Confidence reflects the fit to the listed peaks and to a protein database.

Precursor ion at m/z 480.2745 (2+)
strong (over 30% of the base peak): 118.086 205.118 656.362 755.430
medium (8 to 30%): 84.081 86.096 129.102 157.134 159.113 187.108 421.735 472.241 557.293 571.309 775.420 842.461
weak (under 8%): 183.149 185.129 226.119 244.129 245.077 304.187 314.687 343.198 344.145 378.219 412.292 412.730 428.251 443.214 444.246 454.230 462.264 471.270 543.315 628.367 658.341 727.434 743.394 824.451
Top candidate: ALKDEVVSV
Conf.: very strong, 99%
Mods: none; Calculated monoisotopic mass: 958.5335 Da; Error: +1.0 ppm; Protein's organism: Homo sapiens; Order not shown by the fragments: A1-L2, K3-D4
Annotation:
| m/z | ion |
|---|---|
| 84.081 | Imm-K-NH3 |
| 86.096 | Imm-L/I |
| 118.086 | y1 |
| 157.134 | a2 |
| 185.129 | b2 |
| 187.108 | y2-H2O |
| 205.118 | y2 |
| 244.129 | internal-KD |
| 245.077 | internal-DE |
| 304.187 | y3 |
| 344.145 | internal-DEV |
| 378.219 | b7++ |
| 412.730 | b8-H2O++ |
| 421.735 | b8++ |
| 428.251 | b4 |
| 443.214 | internal-DEVV |
| 471.270 | precursor-H2O++ |
| 472.241 | internal-KDEV |
| 557.293 | b5 |
| 628.367 | a6 |
| 656.362 | b6 |
| 727.434 | a7 |
| 755.430 | b7 |
| 775.420 | y7 |
| 824.451 | b8-H2O |
| 842.461 | b8 |

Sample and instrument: This one is from Homo sapiens. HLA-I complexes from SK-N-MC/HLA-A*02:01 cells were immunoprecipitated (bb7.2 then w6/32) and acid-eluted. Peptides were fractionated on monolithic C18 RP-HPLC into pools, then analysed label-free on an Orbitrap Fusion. Conditions of this sample: run type: fraction series; strain: SK-N-MC expressing HLA-A*02:01; material: cells; health: Ewing sarcoma; treatment: interferon gamma; dose: 100 IU/mL; time: 24 h; extract: HLA class I peptides (bb7.2 immunoprecipitation); fraction: 6. The peptides were measured without protease digestion. The peptide ions were fragmented by HCD; the mass spectrometer was Orbitrap Fusion.